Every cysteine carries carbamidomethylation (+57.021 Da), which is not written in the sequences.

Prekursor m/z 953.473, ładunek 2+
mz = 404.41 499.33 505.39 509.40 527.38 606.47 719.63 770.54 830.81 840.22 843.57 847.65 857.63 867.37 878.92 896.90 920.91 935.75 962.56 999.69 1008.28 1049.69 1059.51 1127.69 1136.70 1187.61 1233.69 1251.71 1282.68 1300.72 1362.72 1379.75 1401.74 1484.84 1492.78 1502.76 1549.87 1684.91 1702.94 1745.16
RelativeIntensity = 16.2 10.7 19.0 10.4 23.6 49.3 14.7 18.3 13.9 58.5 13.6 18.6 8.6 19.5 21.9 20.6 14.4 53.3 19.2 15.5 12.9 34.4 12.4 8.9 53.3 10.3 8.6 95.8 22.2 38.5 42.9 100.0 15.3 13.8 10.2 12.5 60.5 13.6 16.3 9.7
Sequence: NLEGIQDSSDQITTSLGK [0.99]
Chemical formula: C78H132N22O33
Theoretical neutral mass: 1904.9327 Da
Explained intensity: 82%
Backbone bonds with an ion: 15 of 17
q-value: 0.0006
Precursor neutral mass: 1904.931 Da
Peak identities: 404.41 = y(4), 499.33 = a(5), 505.39 = y(5), 509.40 = b(5)-H2O, 527.38 = b(5), 606.47 = y(6), 719.63 = y(7), 770.54 = b(7), 840.22 = y(16)++, 847.65 = y(8), 857.63 = b(8), 896.90 = y(17)++, 962.56 = y(9), 1049.69 = y(10), 1059.51 = b(10), 1136.70 = y(11), 1187.61 = b(11), 1233.69 = y(12)-H2O, 1251.71 = y(12), 1282.68 = b(12)-H2O, 1300.72 = b(12), 1362.72 = y(13)-NH3, 1379.75 = y(13), 1401.74 = b(13), 1484.84 = b(14)-H2O, 1492.78 = y(14), 1502.76 = b(14), 1549.87 = y(15), 1684.91 = b(16)-H2O, 1702.94 = b(16)

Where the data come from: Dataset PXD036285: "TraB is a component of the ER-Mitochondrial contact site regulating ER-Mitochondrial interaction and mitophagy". The sample derives from Arabidopsis thaliana. Experimental condition: material: cell suspension culture; strain: PSB-D. Proteolysis was carried out with trypsin. Note that the instrument was LTQ Orbitrap Velos. Low-resolution MS/MS; allow 0.5 m/z on fragment masses.